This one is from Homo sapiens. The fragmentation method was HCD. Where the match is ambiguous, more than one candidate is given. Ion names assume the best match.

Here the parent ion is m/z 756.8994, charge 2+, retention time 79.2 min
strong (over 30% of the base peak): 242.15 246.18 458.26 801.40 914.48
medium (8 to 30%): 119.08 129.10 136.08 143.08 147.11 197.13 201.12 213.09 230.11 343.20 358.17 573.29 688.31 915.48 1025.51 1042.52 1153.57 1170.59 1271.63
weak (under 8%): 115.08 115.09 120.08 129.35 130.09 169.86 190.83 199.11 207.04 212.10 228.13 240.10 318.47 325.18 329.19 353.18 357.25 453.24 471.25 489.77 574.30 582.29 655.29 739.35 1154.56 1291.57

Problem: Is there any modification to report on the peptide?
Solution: Negative.

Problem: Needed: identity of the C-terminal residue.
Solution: Lysine, i.e. K.

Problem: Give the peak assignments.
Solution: 147.11 -> y1 +K; 246.18 -> y2 +V; 458.26 -> y4 +PD; 573.29 -> y5 +D; 688.31 -> y6 +D; 801.40 -> y7 +L; 914.48 -> y8 +L; 1170.59 -> y10 +QQ; 143.08 -> b2 +AA; 242.15 -> b3 +V; 343.20 -> b4 +T; 471.25 -> b5 +Q; 129.10 -> y1-H2O; 130.09 -> y1-NH3; 1025.51 -> y9-NH3; 1153.57 -> y10-NH3; 325.18 -> b4-H2O; 453.24 -> b5-H2O; 582.29 -> b6-NH3; 115.09 -> a2; 201.12 -> VT internal; 212.10 -> TQ-H2O internal; 213.09 -> DP internal; 230.11 -> TQ internal; 358.17 -> TQQ internal

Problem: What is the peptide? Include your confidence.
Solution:
- AAVTQQLLDDPDVK (prob. 0.99)